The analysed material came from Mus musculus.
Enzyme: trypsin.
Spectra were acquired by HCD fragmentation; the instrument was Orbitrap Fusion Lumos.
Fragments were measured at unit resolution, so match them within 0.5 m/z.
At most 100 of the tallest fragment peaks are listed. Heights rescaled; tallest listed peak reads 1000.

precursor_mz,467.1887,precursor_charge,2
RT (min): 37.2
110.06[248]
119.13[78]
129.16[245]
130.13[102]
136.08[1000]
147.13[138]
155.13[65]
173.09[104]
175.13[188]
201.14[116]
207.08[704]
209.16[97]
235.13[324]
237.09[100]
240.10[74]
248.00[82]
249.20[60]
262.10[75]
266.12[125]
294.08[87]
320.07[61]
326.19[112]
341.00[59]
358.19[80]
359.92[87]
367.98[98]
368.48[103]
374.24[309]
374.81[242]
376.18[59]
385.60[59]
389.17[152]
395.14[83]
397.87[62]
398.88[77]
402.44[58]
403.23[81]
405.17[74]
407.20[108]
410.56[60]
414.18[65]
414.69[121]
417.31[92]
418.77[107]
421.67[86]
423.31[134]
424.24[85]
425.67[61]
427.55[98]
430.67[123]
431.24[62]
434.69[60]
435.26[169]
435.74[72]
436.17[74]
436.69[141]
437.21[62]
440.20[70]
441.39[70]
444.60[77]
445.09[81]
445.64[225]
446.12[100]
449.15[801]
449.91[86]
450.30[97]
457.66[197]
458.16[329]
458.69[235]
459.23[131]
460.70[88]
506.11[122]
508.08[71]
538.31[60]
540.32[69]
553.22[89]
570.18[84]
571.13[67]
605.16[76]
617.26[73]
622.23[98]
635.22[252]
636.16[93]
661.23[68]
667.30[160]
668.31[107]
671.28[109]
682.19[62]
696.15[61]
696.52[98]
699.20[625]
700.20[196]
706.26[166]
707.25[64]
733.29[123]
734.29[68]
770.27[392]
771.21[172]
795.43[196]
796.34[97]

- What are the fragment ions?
  y1 +K	147.13
y2 +M[Oxidation]	294.08
y3 +E	423.31
y4 +M[Oxidation]	570.18
y5 +E	699.20
y6 +A	770.27
b2 +YA	235.13
y1-H2O	129.16
y3-H2O	405.17
y5-NH3	682.19
b5-H2O	622.23
a2	207.08
prec-H2O++	458.16
y5 isotope	700.20
y6 isotope	771.21

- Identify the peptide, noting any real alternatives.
  YAEM[Oxidation]EM[Oxidation]K [very strong, 99%]

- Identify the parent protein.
  Crooked neck-like protein 1 (Crnkl1, P63154), residues 121 to 127.